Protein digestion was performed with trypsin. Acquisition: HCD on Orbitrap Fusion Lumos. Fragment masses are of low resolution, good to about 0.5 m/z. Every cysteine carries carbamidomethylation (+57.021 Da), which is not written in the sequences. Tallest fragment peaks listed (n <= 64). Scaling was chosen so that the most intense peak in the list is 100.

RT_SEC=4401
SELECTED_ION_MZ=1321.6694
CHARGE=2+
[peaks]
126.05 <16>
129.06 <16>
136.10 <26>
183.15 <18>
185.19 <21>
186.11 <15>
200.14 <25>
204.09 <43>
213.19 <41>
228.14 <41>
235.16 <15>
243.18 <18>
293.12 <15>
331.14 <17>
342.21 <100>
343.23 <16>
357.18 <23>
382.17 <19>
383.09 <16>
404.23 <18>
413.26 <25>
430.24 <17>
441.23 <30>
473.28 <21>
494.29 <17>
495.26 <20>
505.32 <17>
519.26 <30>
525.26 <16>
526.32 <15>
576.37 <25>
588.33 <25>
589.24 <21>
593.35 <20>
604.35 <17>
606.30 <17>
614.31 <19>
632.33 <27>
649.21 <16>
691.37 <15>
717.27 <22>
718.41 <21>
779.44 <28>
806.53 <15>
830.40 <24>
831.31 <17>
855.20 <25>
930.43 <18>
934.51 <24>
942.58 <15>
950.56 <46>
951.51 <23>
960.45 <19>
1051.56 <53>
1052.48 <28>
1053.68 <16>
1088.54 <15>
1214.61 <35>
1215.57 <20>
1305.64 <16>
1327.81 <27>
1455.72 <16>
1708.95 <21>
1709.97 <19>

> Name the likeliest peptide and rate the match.
VLEVYSDQPGVQLYTGNFLDSIGK, 99%

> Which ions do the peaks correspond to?
204.09 -> y2+, 404.23 -> y4+, 519.26 -> y5+, 632.33 -> y6+, 779.44 -> y7+, 950.56 -> y9+, 1051.56 -> y10+, 1214.61 -> y11+, 1327.81 -> y12+, 1455.72 -> y13+, 1708.95 -> y16+, 855.20 -> y16++, 213.19 -> b2+, 342.21 -> b3+, 441.23 -> b4+, 604.35 -> b5+, 691.37 -> b6+, 934.51 -> b8+, 1088.54 -> b10+, 129.06 -> y1-H2O+, 614.31 -> y6-H2O+, 185.19 -> a2+, 413.26 -> a4+, 576.37 -> a5+, 806.53 -> b7+ or y15++, 136.10 -> imm. Y, 951.51 -> y9+ 13C, 1052.48 -> y10+ 13C, 1215.57 -> y11+ 13C, 1709.97 -> y16+ 13C

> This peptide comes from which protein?
Aldose 1-epimerase (A0A913XT92), residues 270 to 293.

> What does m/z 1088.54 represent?
m/z 1088.54 is assigned as b10+, that is, the first 10 residues (VLEVYSDQPG), charge 1+.

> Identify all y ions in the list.
y2, y4, y5, y6, y7, y9, y10, y11, y12, y13 and y16.

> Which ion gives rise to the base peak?
m/z 342.21 corresponds to b3+, i.e. the first 3 residues (VLE), charge 1+.